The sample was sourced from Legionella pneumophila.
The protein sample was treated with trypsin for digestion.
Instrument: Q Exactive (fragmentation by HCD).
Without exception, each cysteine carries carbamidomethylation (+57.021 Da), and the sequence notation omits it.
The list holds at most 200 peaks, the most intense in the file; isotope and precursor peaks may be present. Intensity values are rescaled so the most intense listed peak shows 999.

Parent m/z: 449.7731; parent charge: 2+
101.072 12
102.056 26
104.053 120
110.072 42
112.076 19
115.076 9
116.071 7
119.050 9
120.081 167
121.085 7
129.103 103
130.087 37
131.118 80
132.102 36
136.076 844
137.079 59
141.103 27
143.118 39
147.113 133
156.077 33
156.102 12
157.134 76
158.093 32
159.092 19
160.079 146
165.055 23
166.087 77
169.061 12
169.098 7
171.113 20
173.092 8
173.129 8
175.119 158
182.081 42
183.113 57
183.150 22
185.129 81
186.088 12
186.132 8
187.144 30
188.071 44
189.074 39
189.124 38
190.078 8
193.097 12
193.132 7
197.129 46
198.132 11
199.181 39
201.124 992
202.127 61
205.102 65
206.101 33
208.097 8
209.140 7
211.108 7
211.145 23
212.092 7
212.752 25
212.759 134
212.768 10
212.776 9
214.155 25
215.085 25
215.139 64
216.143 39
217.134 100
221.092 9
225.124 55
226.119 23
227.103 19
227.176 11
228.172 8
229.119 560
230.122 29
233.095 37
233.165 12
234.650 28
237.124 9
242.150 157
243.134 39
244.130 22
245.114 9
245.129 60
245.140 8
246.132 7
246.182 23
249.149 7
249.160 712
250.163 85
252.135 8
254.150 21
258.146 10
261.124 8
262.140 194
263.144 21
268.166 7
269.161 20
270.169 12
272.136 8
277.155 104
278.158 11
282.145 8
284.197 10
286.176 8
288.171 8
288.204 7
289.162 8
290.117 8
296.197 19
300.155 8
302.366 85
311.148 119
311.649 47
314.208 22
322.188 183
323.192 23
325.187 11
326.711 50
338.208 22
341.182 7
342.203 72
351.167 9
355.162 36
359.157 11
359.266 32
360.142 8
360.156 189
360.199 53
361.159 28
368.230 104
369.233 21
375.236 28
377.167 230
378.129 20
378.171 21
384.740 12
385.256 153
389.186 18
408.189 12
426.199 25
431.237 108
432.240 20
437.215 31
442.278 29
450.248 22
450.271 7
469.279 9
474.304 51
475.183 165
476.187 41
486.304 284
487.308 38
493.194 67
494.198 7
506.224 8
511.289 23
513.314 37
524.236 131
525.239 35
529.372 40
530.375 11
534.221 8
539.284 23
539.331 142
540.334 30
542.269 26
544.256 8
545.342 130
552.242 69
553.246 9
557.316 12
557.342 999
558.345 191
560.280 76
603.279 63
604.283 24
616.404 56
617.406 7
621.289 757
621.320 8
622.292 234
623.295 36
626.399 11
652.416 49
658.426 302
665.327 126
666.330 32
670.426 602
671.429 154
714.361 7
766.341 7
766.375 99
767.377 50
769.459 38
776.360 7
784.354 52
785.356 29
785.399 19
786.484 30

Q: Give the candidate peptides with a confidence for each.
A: DLIATPIR (95%)

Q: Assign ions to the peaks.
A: y1 +R (175.119), y2 +I (288.204), y3 +P (385.256), y4 +T (486.304), y5 +A (557.342), y6 +I (670.426), b2 +DL (229.119), b3 +I (342.203), y1-NH3 (158.093), y3-NH3 (368.230), y4-NH3 (469.279), y4-H2O++ (234.650), y5-H2O (539.331), y5-H2O++ (270.169), y6-H2O (652.416), y6-H2O++ (326.711), b2-H2O (211.108), a2 (201.124), a3 (314.208), internal IAT-H2O (268.166), internal IAT (286.176), a2 iso1 (202.127), b2 iso1 (230.122), y3-NH3 iso1 (369.233), y4 iso1 (487.308), y5-H2O iso1 (540.334), y5 iso1 (558.345), y6 iso1 (671.429)

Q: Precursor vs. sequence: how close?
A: Calculation gives m/z 449.7715, hence an error of +3.6 ppm.

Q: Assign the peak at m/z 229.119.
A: The peak at m/z 229.119 belongs to b2, i.e. the first 2 residues (DL), charge 1+.

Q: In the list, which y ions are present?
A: y1, y2, y3, y4, y5 and y6.

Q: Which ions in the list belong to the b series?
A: b2 and b3.